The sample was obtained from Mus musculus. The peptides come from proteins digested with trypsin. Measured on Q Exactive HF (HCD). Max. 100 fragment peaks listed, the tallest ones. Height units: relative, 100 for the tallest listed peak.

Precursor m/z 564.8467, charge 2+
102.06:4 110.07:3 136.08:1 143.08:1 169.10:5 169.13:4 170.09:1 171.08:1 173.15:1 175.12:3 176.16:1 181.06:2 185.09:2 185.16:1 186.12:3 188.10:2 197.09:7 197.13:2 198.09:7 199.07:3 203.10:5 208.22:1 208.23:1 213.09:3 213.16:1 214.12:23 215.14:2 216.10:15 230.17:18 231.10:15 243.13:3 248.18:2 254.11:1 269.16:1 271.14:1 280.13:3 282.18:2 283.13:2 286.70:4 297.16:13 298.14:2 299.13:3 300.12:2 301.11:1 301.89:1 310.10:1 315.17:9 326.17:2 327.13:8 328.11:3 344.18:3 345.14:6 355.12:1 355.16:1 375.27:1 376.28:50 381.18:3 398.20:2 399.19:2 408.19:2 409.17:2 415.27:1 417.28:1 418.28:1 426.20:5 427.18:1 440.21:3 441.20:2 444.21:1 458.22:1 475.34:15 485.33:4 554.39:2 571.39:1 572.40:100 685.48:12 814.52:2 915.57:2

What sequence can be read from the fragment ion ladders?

Taking the precursor at m/z 564.8467 with its charge of 2+, we get a neutral mass of 1127.679 Da.

y series, read from the C-terminus, starting from water plus a proton (19.018):
y1 376.28: +357.26 = K(+229.16)
y2 475.34: +99.06 = V
y3 572.40: +97.06 = P
y4 685.48: +113.08 = L/I
y5 814.52: +129.04 = E
y6 915.57: +101.05 = T
What is left from the last y ion to MH+: 213.12 = perhaps G + R, or N + V (order unknown)

Series: b; read from: N-terminus; start: a proton (1.007):
b2 214.12: +213.11 = perhaps G + R, or N + V (order unknown)
b3 315.17: +101.05 = T
b4 444.21: +129.04 = E

Sequence with mass gaps: <213.11>TELPVK[TMT6plex]. Mass does not tell L from I, so L stands for either.

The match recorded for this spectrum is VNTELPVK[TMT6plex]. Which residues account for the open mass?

VN weighs 213.111, for the gap of 213.11.
Total: 1127.675 Da calculated, 1127.679 Da from the precursor.

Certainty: firm, 99%
What each peak is:
E immonium 102.06
internal PV-28 169.13
a2 186.12
internal NT-28 188.10
b2-17 197.09
internal PV 197.13
internal NT-18 198.09
internal TE-28 203.10
internal TE-18 213.09
b2 214.12
internal EL-28 215.14
internal NT 216.10
whole tag 230.17
internal TE 231.10
internal EL 243.13
b3-18 297.16
b3-17 298.14
b3 315.17
internal TEL-18 326.17
internal NTE-18 327.13
internal TEL 344.18
internal NTE 345.14
y1 376.28
b4-18 426.20
b4-17 427.18
b4 444.21
internal NTEL 458.22
y2 475.34
y3-18 554.39
y3 572.40
y4 685.48
y5 814.52
y6 915.57